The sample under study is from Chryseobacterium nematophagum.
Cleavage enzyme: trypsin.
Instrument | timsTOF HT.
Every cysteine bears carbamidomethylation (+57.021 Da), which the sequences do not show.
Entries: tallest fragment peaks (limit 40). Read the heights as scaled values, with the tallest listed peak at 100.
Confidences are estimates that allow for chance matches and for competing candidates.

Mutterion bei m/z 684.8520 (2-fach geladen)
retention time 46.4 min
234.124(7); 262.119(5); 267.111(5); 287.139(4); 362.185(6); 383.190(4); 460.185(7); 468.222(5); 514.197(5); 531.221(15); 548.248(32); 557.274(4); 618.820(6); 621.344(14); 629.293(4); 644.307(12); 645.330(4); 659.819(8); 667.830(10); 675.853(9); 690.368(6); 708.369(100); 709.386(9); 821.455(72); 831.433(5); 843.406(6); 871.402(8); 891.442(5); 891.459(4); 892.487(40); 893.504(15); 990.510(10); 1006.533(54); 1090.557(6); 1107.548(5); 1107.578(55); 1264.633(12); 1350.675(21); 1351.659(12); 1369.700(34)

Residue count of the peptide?
Residues: 12.

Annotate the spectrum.
621.344 y5
708.369 y6
821.455 y7
892.487 y8
1006.533 y9
1107.578 y10
262.119 b2
548.248 b5
1090.557 y10-NH3
618.820 y11-H2O++
460.185 b4-NH3
531.221 b5-NH3
644.307 b6-NH3
234.124 a2
675.853 precursor-H2O++

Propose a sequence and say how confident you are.
NFTNAISFDALR
Estimated confidence: 99%

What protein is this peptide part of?
T9SS C-terminal target domain-containing protein (D1632_00665, A0A3M7LE75), residues 283 to 294 (shared; other genes: 1).

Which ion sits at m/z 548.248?
m/z: 548.248 | Ion: b5 | Description: the first 5 residues (NFTNA), charge 1+

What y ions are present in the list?
y5, y6, y7, y8, y9 and y10.

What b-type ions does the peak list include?
b2 and b5.